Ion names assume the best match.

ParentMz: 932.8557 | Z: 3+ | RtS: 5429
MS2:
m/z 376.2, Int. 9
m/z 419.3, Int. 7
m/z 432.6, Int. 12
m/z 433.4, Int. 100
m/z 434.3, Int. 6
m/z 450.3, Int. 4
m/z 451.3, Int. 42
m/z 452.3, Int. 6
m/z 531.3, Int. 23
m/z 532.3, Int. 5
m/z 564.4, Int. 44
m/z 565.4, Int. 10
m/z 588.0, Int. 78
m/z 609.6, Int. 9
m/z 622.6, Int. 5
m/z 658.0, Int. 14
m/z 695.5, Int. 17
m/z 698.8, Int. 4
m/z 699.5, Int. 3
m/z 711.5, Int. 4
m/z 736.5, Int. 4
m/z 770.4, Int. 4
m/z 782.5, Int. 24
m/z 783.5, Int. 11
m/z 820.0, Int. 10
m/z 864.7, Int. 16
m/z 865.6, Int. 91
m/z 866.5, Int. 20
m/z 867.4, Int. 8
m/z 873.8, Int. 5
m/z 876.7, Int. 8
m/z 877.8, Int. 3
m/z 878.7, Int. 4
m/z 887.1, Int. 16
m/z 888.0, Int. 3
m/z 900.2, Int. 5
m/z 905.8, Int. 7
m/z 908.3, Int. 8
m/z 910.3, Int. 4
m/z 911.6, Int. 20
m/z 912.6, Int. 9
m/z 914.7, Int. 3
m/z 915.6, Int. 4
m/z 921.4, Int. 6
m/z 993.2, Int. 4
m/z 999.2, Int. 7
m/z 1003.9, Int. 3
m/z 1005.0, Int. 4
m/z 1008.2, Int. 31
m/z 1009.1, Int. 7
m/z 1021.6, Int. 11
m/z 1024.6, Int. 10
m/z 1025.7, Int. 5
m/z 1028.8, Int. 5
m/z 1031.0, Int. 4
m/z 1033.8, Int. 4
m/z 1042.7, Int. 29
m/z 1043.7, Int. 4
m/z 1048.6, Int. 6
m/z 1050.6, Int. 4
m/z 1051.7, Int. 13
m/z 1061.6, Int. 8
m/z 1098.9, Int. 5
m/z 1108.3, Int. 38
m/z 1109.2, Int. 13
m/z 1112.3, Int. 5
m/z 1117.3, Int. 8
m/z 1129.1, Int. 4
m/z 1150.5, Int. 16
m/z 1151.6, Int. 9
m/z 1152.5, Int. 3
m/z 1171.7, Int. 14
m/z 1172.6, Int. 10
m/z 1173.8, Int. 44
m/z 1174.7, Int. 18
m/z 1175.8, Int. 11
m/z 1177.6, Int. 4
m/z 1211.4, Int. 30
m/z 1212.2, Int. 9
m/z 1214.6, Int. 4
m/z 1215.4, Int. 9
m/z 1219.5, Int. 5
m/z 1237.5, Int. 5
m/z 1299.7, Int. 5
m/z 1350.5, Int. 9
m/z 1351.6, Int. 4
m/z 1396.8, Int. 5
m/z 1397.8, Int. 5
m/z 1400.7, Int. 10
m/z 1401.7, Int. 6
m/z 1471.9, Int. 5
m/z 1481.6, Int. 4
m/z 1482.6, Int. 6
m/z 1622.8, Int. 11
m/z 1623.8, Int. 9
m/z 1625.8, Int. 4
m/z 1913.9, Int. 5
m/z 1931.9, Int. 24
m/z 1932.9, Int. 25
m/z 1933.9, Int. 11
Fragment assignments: y1 at 451.3, y2 at 564.4, y3 at 695.5, y4 at 782.5, y5 at 911.6, y6 at 1024.6, y7 at 1171.7, y8 at 1299.7, y9 at 1400.7, y10 at 1471.9, y10++ at 736.5, y11 at 1622.8, y14 at 1931.9, y16++ at 1211.4, b1 at 376.2, b3 at 865.6, b5 at 1061.6, b5++ at 531.3, b6++ at 588.0, b8 at 1396.8, b10 at 1625.8, b11++ at 887.1, b13++ at 1008.2, b14++ at 1051.7, b15++ at 1117.3, b16++ at 1173.8, b13-H2O++ at 999.2, b14-H2O++ at 1042.7, b15-H2O++ at 1108.3, y1 isotope at 452.3, y2 isotope at 565.4, y4 isotope at 783.5, b3 isotope at 866.5, y5 isotope at 912.6, y6 isotope at 1025.7, y7 isotope at 1172.6, b8 isotope at 1397.8, y9 isotope at 1401.7, y11 isotope at 1623.8, y14 isotope at 1932.9
Rank 1: [TMTpro]-AGK[TMTpro]PVIC[Trioxidation]ATQM[Oxidation]LESMIK[TMTpro] (0.90)
Mods: a TMTpro tag on the N-terminus, a TMTpro tag on K3, trioxidation on C7, oxidation on M11 and a TMTpro tag on K17
Chemical formula: C102[13C]21H213N23[15N]6O36S3
Share of listed intensity explained: 62%
From protein: Pyruvate kinase PKM (PKM, P14618)
Residues: 320-336
Precursor neutral mass: 2795.545 Da
Order not fixed by the main ion series: G2-K3, P4-V5

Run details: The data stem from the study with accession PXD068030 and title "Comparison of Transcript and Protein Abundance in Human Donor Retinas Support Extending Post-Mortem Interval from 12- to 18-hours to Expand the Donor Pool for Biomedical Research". Sample origin: Homo sapiens. Retina punches were lysed in SDS/TEAB by bead beating and sonication, then S-Trap trypsin digested and TMTpro 16-plex labelled. The mixture was split into 20 online high-pH fractions, then run on low-pH 140-min RP LC on an Orbitrap Eclipse with SPS-MS3. Sample conditions: material: retina (macular punch inferior to fovea); mixed in multiplex: post-mortem interval 12 h and 18 h, 7 donors; fraction: high pH fraction 32% acetonitrile. Protease: trypsin. Mass spectrometer Orbitrap Eclipse, fragmentation CID. Expect fragment mass errors of up to 0.5 m/z.